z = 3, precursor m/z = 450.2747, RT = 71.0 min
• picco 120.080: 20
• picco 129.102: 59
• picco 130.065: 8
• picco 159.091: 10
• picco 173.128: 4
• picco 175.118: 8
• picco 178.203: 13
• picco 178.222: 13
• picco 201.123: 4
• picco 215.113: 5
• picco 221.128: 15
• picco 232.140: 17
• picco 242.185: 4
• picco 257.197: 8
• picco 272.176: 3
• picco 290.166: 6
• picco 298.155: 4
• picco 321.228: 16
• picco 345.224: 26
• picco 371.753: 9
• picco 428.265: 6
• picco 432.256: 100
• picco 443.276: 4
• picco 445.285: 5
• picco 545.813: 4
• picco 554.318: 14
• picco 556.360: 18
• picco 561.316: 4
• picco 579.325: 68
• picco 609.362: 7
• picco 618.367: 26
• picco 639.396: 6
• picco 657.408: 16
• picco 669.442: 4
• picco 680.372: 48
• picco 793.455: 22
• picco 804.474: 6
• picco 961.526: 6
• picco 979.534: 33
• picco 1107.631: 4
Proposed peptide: IKKWLTFSLGR
P(correct): 99%
Next best: none close
Modified residues: none
Molecular formula: C65H105N17O14
Bonds covered: 10 of 10
Neutral mass: 1347.802 Da
Residues the ladder does not order: none
Assigned peaks: 175.118 -> y1+; 232.140 -> y2+; 345.224 -> y3+; 432.256 -> y4+; 579.325 -> y5+; 290.166 -> y5++; 680.372 -> y6+; 793.455 -> y7+; 979.534 -> y8+; 1107.631 -> y9+; 554.318 -> y9++; 618.367 -> y10++; 242.185 -> b2+; 556.360 -> b4+; 669.442 -> b5+; 215.113 -> y2-NH3+; 561.316 -> y5-H2O+; 961.526 -> y8-H2O+; 609.362 -> y10-H2O++; 173.128 -> internal-SL-CO; 201.123 -> internal-SL; 257.197 -> internal-KK; 428.265 -> internal-KWL; 443.276 -> internal-KKW; 120.080 -> immonium F; 159.091 -> immonium W

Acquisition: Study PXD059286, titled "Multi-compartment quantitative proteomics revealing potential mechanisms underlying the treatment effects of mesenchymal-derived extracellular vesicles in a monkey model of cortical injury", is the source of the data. In terms of species, the sample is from Macaca mulatta. Recorded for this sample: material: depleted plasma; health: cortical injury of primary motor cortex; time: 14 days after injury (before second infusion). Cleaved with trypsin. Instrument = Orbitrap Fusion Lumos; fragmentation = HCD.